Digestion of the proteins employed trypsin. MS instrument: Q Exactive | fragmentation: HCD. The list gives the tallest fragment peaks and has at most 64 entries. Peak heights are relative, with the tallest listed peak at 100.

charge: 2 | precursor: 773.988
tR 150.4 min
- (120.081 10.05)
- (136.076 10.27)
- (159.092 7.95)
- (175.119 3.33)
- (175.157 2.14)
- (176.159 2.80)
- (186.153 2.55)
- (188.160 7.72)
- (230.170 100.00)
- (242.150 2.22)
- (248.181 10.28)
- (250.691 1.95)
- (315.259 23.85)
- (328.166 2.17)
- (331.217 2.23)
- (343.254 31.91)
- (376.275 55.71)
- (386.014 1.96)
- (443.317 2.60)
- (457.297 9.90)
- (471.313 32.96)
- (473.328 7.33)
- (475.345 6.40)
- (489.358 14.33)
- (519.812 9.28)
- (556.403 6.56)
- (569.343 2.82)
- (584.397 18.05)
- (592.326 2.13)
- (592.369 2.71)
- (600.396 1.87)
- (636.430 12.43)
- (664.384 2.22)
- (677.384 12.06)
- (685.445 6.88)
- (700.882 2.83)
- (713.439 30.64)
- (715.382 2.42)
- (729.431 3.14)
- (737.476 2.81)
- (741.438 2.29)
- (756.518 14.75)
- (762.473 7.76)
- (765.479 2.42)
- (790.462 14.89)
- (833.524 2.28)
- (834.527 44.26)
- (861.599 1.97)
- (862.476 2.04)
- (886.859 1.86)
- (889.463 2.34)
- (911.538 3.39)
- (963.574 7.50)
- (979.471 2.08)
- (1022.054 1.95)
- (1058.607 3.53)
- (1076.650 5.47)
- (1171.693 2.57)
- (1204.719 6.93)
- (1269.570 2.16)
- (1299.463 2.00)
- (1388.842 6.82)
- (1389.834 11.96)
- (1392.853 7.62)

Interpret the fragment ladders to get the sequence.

The precursor sits at m/z 773.988 with charge 2+, so the neutral mass is 1545.961 Da.

The y series goes from the C-terminus, and its starting value is water plus a proton (19.018):
y1 376.275: +357.257 = K(+229.16)
y2 489.358: +113.083 = L/I
y3 636.430: +147.072 = F
y4 737.476: +101.046 = T
y5 834.527: +97.051 = P
y6 963.574: +129.047 = E
y7 1076.650: +113.076 = L/I
y8 1204.719: +128.069 = Q
Last y -> MH+ (whole peptide): 342.25 = L/I with the terminal +229.16

b series | from N-terminus | start H+ (1.007):
b1 343.254: +342.247 = L/I with the terminal +229.16
b2 471.313: +128.059 = Q
b3 584.397: +113.084 = L/I
b4 713.439: +129.042 = E
b6 911.538: +198.099 = a gap (could be P + T, in either order)
b7 1058.607: +147.069 = F
b8 1171.693: +113.086 = L/I
MH+ minus water minus the last b ion: 357.27 = K(+229.16)

Match = (+229.16)-IQLEPTFIK(+229.16), mass (calc.) = 1545.954 Da. The ladders do not distinguish L from I.

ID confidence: 0.99
Peak annotations: imm F at 120.081; tag ion at 230.170; internal-QL at 242.150; a1 at 315.259; b1 at 343.254; y1 at 376.275; a2 at 443.317; b2 at 471.313; y2 at 489.358; a3 at 556.403; b3 at 584.397; y3 at 636.430; a4 at 685.445; b4 at 713.439; y4 at 737.476; y5 at 834.527; b6 at 911.538; y6 at 963.574; b7 at 1058.607; y7 at 1076.650; b8 at 1171.693; y8 at 1204.719